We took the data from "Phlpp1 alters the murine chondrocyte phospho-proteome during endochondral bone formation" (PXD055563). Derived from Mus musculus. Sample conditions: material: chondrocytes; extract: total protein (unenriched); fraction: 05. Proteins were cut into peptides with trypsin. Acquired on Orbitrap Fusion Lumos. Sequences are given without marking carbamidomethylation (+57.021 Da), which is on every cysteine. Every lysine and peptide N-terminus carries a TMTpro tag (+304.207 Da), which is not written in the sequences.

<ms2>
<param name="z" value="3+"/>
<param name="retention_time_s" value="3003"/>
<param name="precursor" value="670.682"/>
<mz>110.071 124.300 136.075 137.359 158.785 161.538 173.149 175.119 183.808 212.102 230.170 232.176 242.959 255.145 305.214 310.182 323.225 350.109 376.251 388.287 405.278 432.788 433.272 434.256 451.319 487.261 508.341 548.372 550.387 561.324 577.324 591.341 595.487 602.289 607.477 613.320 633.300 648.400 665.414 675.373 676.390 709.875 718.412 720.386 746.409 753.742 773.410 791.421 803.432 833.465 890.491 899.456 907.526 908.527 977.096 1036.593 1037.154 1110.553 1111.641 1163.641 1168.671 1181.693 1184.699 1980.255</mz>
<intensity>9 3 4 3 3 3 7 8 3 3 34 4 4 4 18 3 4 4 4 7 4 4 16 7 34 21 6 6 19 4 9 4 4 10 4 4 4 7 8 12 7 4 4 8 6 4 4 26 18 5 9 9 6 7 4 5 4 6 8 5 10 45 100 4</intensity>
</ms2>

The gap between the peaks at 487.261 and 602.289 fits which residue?
Difference 115.028, in line with asparagine (N) with deamidation (residue mass 115.027).

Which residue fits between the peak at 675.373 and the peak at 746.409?
Spacing 71.036 -> alanine (A), residue mass 71.037.

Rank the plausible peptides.
QAGGGAGPPNPSLN(deam)GSAPR - 99%

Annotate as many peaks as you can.
y1 175.119
y5 487.261
y6 602.289
y9 899.456
y11 1110.553
b1 433.272
b5 675.373
b6 746.409
b7 803.432
y2-NH3 255.145
a1 405.278
a6 718.412
intact tag 305.214

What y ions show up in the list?
y1, y5, y6, y9 and y11.

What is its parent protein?
SHC-transforming protein 1 (Shc1, P98083), residues 434 to 452.

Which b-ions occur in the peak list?
b1, b5, b6 and b7.